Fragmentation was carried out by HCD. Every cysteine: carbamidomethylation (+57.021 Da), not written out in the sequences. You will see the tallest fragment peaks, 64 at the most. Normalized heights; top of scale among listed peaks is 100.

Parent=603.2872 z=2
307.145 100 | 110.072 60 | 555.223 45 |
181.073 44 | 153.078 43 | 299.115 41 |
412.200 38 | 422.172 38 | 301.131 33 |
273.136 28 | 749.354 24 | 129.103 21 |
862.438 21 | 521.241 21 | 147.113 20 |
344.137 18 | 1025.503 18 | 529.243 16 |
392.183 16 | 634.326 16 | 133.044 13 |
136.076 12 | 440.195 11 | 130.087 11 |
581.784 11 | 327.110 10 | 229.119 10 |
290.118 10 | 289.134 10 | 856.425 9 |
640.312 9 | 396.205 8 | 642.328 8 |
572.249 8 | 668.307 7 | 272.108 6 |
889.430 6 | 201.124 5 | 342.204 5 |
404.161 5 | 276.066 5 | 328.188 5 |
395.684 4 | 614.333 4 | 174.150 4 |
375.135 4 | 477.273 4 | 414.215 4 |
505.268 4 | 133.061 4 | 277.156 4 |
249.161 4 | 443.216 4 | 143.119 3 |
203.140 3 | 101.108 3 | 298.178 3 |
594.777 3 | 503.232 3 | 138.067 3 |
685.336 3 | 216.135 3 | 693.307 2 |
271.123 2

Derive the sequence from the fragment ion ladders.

The precursor ion (m/z 603.2872, charge 2+) has a neutral mass of 1204.560 Da.

y fragments, read from the C-terminus, starting with one water and one proton (19.018):
y1 147.113: +128.095 = K
y2 307.145: +160.032 = C(+57.02)
y3 422.172: +115.027 = D
y4 521.241: +99.069 = V
y5 634.326: +113.085 = L/I
y6 749.354: +115.028 = D
y7 862.438: +113.084 = L/I
y8 1025.503: +163.065 = Y
MH+ exceeds the last y ion by 180.06, corresponding to H with the terminal +43.01

We read the b series from the N-terminus, starting from a proton (1.007):
b1 181.073: +180.066 = H with the terminal +43.01
b2 344.137: +163.064 = Y
b4 572.249: +228.112 = a gap (could be D + L/I, or E + V, or M + P, in either order)
b5 685.336: +113.087 = L/I

Match: (+43.01)-HYLDIVDCK, calculated mass 1204.555 Da. The ladders do not distinguish L from I.

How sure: firm
Labelled peaks:
- 307.145: y2
- 110.072: immonium H
- 181.073: b1
- 153.078: a1
- 422.172: y3
- 749.354: y6
- 129.103: y1-H2O
- 862.438: y7
- 521.241: y4
- 147.113: y1
- 344.137: b2
- 1025.503: y8
- 392.183: internal YLD
- 634.326: y5
- 133.044: immonium C(cam)
- 136.076: immonium Y
- 130.087: y1-NH3
- 229.119: internal LD
- 290.118: y2-NH3
- 289.134: y2-H2O
- 572.249: b4
- 201.124: internal LD-CO
- 342.204: internal LDI
- 404.161: y3-H2O
- 276.066: internal DC
- 328.188: internal DIV
- 375.135: internal VDC
- 505.268: internal YLDI
- 277.156: internal YL
- 249.161: internal YL-CO
- 443.216: internal DIVD
- 101.108: immonium K
- 594.777: precursor-NH3 2+
- 503.232: y4-H2O
- 685.336: b5